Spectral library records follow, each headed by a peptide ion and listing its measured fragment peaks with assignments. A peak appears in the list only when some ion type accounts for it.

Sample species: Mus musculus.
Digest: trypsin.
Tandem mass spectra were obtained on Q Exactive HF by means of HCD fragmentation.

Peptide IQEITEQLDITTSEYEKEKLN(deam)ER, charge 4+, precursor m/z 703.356
[304.162, 1000] y2
[242.150, 384] b2
[814.396, 350] y13²⁺
[371.193, 240] b3
[215.139, 227] internal IT
[225.124, 198] b2-NH3
[175.119, 189] y1
[928.450, 188] y15²⁺
[201.124, 170] internal LD-CO
[763.869, 163] y12²⁺
[419.189, 161] y3
[258.108, 116] internal QE
[136.076, 105] Imm-Y
[870.938, 104] y14²⁺
[229.119, 102] internal LD
[197.129, 101] internal IT-H2O
[240.098, 99] internal QE-H2O
[359.156, 99] internal TEQ
[713.350, 87] y11²⁺
[231.097, 86] internal TE
[714.362, 82] b6
Confidence in the match: firm, 99%

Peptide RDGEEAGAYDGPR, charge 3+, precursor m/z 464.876
[136.076, 1000] Imm-Y
[175.120, 698] y1
[329.194, 678] y3
[587.238, 318] b5
[715.300, 250] b7
[735.341, 181] y7
[444.221, 180] y4
[607.283, 145] y5
[458.198, 128] b4
[559.244, 121] a5
Confidence in the match: firm, 99%

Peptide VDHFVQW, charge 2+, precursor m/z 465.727
[120.081, 1000] Imm-F
[352.161, 736] b3
[159.092, 629] Imm-W
[499.229, 546] b4
[205.097, 433] y1
[471.234, 269] a4
[187.107, 215] a2
[598.298, 210] b5
[316.132, 175] y2-NH3
[400.161, 175] internal DHF
Confidence in the match: good, 95%

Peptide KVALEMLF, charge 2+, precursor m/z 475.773
[120.081, 1000] Imm-F
[166.086, 470] y1
[672.374, 157] b6
[314.170, 107] internal ALE
[541.337, 105] b5
[279.170, 69] y2
[185.129, 68] internal AL
[374.174, 60] internal LEM
[445.209, 55] internal ALEM
[644.380, 53] a6
[217.136, 53] internal ML-CO
[243.134, 50] internal LE
[412.291, 43] b4
[200.176, 42] a2
[157.133, 37] internal AL-CO
[211.145, 32] b2-NH3
[785.461, 30] b7
[245.133, 27] internal ML
[513.343, 25] a5
[261.092, 24] internal EM
[523.327, 22] b5-H2O
Confidence in the match: good, 95%